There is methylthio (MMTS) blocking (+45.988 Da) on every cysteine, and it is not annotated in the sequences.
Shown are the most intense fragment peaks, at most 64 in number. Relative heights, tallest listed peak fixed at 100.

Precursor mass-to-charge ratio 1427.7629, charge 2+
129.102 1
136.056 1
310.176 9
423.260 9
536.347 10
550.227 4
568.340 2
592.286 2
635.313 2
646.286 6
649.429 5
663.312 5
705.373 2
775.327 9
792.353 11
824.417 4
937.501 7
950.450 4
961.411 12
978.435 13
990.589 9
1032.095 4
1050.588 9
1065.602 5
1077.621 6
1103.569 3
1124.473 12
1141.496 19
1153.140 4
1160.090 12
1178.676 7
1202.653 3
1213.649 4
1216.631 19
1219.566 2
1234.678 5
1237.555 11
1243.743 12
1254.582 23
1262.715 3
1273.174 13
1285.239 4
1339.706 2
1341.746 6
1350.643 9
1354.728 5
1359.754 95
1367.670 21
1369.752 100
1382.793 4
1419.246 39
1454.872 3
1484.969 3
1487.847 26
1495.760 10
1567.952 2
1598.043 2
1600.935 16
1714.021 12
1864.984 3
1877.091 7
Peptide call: EISAQTFSYNLKINLSRIISHEYK, probability 90%
Modified residues: none
Formula: C129H204N34O39
Monoisotopic mass: 2853.5025 Da
Precursor error: +3.1 ppm
Bonds covered: 6 of 23
Protein: Transmembrane protein (POCTA_138.1.T0320079, A0A8S1TW29)
Residues: 1085-1108
Neutral mass: 2853.511 Da
Fragment annotation:
129.10: y1-H2O
310.18: y2
646.29: y5-NH3
663.31: y5
1124.47: b10-NH3
1141.50: b10
1237.56: b11-NH3
1254.58: b11
1273.17: b22^2
1341.75: y11-H2O
1354.73: b23^2
1359.75: y11
1419.25: precursor-NH3^2
1495.76: b13
1600.94: y13
1714.02: y14

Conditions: Digested with trypsin. The instrument in this experiment was LTQ Orbitrap Elite.